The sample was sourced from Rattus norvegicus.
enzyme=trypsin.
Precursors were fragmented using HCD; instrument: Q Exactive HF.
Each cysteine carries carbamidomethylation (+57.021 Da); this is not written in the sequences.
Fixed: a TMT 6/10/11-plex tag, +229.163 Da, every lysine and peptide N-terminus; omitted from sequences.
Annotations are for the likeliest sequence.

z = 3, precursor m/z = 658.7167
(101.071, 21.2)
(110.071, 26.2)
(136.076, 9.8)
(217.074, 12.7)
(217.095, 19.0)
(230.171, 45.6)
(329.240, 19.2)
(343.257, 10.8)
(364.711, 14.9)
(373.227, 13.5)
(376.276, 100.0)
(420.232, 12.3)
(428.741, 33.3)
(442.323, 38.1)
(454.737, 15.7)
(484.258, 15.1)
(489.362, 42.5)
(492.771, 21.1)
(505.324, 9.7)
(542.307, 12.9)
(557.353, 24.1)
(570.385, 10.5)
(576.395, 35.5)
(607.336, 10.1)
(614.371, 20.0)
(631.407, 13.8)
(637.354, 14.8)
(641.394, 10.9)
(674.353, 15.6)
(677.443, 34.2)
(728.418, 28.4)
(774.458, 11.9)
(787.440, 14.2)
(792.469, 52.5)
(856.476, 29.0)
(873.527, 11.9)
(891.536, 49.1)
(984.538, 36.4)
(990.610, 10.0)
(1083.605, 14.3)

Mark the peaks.
376.28 (y_1), 489.36 (y_2), 576.40 (y_3), 677.44 (y_4), 792.47 (y_5), 891.54 (y_6), 990.61 (y_7), 329.24 (b_1), 442.32 (b_2), 557.35 (b_3), 614.37 (b_4), 728.42 (b_5), 856.48 (b_6), 984.54 (b_7), 1083.61 (b_8), 774.46 (y_5-H2O), 873.53 (y_6-H2O), 101.07 (imm. Q), 230.17 (cleaved tag)

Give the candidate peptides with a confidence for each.
VLN[+0.9840]GNQQVVDTSLK
Estimated probability: 99%

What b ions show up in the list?
b1, b2, b3, b4, b5, b6, b7 and b8.

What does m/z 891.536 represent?
That peak, m/z 891.536, is y_6: the last 6 residues (VDTSLK), charge 1+.

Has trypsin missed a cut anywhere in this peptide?
The peptide contains none.